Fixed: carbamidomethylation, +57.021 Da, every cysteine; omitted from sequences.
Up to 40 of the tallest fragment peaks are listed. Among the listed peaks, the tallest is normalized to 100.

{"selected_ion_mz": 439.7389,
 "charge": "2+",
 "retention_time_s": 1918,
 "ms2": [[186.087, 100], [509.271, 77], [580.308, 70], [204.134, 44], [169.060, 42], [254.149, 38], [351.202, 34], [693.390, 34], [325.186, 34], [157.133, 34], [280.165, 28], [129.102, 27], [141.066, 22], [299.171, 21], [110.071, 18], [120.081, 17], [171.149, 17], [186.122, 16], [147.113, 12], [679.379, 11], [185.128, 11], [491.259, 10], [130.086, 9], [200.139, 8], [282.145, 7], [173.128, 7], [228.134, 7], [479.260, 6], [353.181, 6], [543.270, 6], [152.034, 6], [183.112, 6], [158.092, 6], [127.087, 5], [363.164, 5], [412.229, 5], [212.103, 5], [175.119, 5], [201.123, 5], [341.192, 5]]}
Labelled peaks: immonium F = 120.081; y1-H2O+ = 129.102; y1-NH3+ = 130.086; y1+ = 147.113; int LA-CO = 157.133; a2+ = 158.092; b2-NH3+ = 169.060; int LA = 185.128; b2+ = 186.087; y2-H2O+ = 186.122; int NL-CO = 200.139; y2+ = 204.134; int NL = 228.134; b3-NH3+ = 282.145; b3+ = 299.171; y3+ = 351.202; b4-NH3+ = 353.181; int ASFG = 363.164; y5-H2O+ = 491.259; y5+ = 509.271; y6+ = 580.308; y7+ = 693.390
Interpretation: ANLAASFGK
P(correct): 0.99
Cleavages seen: 6 of 8 | From protein: Dihydrolipoyl dehydrogenase, mitochondrial (DLD, P09622) | Protein positions: 497-505 | Protein's organism: Homo sapiens | Residues whose order the peaks leave open: A1-N2, A5-S6

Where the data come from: In terms of species, the sample is from Homo sapiens. Precursors were fragmented using HCD.